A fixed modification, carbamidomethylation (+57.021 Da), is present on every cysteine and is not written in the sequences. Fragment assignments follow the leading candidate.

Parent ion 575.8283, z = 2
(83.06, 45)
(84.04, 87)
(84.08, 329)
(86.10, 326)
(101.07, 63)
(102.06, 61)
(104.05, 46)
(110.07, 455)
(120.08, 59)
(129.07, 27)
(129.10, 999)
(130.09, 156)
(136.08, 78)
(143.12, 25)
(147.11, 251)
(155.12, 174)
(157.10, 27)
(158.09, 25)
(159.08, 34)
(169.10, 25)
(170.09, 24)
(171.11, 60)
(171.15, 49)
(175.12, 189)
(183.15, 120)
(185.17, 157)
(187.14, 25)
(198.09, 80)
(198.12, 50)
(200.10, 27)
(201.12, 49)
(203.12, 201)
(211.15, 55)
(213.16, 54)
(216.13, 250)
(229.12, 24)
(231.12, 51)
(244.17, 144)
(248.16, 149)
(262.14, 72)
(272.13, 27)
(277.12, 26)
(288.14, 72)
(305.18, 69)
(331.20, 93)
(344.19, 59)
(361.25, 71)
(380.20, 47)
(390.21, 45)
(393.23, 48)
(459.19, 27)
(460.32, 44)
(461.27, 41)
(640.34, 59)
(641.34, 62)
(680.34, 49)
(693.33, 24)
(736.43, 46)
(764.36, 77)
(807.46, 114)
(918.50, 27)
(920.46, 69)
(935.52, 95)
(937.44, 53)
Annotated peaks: 147.11: y1, 248.16: y2, 361.25: y3, 460.32: y4, 736.43: y6, 807.46: y7, 935.52: y8, 216.13: b2, 344.19: b3, 129.10: y1-H2O, 130.09: y1-NH3, 918.50: y8-NH3, 198.12: b2-H2O, 84.04: imm E-H2O, 84.08: imm K-NH3, 86.10: imm L/I, 101.07: imm Q, 102.06: imm E, 120.08: imm F
Suggested sequence: SKQAFEVLTK
Certainty: confident
Not ruled out: none
Modified residues: none; Calculated monoisotopic mass: 1149.6394 Da; Error: +2.3 ppm; Share of listed intensity explained: 50%; Bond coverage: 7 of 9; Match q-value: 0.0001; Protein's organism: Myxococcus xanthus; Observed mass: 1149.642 Da; Residues whose order the peaks leave open: S1-K2, F5-E6

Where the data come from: Organism of origin: Myxococcus xanthus DK 1622. Sample details: strain: DK1622 derivative. The protease used was trypsin. Instrument of acquisition: Q Exactive.